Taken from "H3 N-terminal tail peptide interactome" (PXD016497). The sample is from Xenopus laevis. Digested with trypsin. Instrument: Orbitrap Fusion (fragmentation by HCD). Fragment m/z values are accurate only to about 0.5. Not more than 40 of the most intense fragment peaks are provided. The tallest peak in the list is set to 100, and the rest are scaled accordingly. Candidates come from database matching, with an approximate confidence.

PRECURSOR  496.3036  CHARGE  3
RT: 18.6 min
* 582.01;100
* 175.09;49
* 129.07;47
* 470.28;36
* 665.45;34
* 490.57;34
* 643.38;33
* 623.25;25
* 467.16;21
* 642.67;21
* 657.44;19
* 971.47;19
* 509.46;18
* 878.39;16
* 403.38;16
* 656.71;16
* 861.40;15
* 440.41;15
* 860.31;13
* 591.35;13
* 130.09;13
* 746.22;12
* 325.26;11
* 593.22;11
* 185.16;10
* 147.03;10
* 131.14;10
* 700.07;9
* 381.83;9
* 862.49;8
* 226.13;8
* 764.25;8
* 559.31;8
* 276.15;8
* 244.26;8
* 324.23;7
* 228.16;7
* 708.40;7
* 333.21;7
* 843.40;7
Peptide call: APRPVSGPVRPVVR 99%
Mods: none; Elemental formula: C66H115N23O16; Monoisotopic mass: 1485.8892 Da; Error: -0.2 ppm; Matched intensity: 51%; Backbone bonds with an ion: 6 of 13
Peak assignments:
175.09: y1
324.23: b7-H2O^2+
325.26: b3
333.21: b7^2+
381.83: b8^2+
440.41: y8^2+ or y12^3+
470.28: y4
490.57: precursor-H2O^3+
509.46: b10^2+
582.01: y11^2+
591.35: b6-NH3
656.71: b13^2+
665.45: b7
843.40: b9-H2O
861.40: b9
862.49: b9 M+1